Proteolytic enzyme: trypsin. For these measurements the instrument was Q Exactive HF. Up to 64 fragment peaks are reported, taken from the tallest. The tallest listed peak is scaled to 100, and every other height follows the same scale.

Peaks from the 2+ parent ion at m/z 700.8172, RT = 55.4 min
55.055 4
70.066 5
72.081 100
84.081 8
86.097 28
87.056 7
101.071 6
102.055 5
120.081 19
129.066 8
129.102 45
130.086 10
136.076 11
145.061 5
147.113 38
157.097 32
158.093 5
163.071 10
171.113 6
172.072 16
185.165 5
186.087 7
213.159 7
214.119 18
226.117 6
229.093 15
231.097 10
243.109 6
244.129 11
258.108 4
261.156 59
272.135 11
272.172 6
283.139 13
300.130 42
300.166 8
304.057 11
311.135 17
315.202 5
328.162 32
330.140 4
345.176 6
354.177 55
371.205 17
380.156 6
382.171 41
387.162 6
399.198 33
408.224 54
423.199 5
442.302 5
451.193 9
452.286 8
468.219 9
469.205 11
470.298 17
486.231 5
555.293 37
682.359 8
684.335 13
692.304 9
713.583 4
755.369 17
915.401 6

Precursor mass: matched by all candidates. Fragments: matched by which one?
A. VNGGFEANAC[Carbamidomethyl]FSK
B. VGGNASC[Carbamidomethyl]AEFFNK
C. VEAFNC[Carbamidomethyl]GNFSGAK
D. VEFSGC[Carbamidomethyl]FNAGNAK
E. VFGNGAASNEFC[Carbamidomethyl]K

VGGNASC[Carbamidomethyl]AEFFNK, choice B.

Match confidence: 99%
Peak identities: 72.081 is imm. V; 84.081 is imm. K-NH3; 87.056 is imm. N; 102.055 is imm. E; 120.081 is imm. F; 129.102 is a2; 130.086 is y1-NH3; 147.113 is y1; 157.097 is b2; 158.093 is int. NA-CO; 172.072 is int. GN; 186.087 is int. NA; 214.119 is b3; 229.093 is int. GGN; 243.109 is int. GNA; 244.129 is y2-NH3; 261.156 is y2; 300.130 is int. GGNA; 300.166 is a4; 311.135 is b4-NH3; 328.162 is b4; 330.140 is int. GNAS; 371.205 is a5; 382.171 is b5-NH3; 399.198 is b5; 408.224 is y3; 468.219 is b6-H2O; 469.205 is b6-NH3; 486.231 is b6; 555.293 is y4; 684.335 is y5; 692.304 is p-NH3 2+; 755.369 is y6; 915.401 is y7